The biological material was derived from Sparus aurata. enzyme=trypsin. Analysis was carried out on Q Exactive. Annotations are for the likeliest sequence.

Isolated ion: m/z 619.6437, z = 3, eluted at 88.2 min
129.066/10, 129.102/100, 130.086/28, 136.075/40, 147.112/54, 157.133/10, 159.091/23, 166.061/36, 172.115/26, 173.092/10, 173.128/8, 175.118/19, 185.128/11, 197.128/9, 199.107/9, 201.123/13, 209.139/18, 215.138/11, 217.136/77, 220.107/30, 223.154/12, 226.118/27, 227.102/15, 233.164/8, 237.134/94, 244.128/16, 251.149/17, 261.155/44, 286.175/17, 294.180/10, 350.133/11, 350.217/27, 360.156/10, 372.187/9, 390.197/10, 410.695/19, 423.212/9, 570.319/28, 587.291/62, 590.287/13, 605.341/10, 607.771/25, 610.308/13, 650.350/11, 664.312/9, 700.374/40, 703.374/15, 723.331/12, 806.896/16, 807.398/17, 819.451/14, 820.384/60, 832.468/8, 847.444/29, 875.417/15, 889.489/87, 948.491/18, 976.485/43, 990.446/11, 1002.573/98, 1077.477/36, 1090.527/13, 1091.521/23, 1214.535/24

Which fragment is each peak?
y1 +R at 175.118; y5 at 590.287; y6 +L at 703.374; y8 +GD at 875.417; y9 +D at 990.446; y10 +S at 1077.477; y11 +H at 1214.535; y11^2 at 607.771; y12^2 +L at 664.312; y15^2 +TAI at 806.896; a2 at 217.136; y15^2 13C at 807.398

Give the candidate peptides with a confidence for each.
MLTAILHSDGDLTEQGR (high)
Looks chimeric with: RAPFDLFENK, 2+, precursor 618.82. Ions: y1 at 147.112; y2 at 261.155; y3 at 390.197; b5 at 587.291; y5 at 650.350; b6 at 700.374; b7 at 847.444; b8 at 976.485; b9 at 1090.527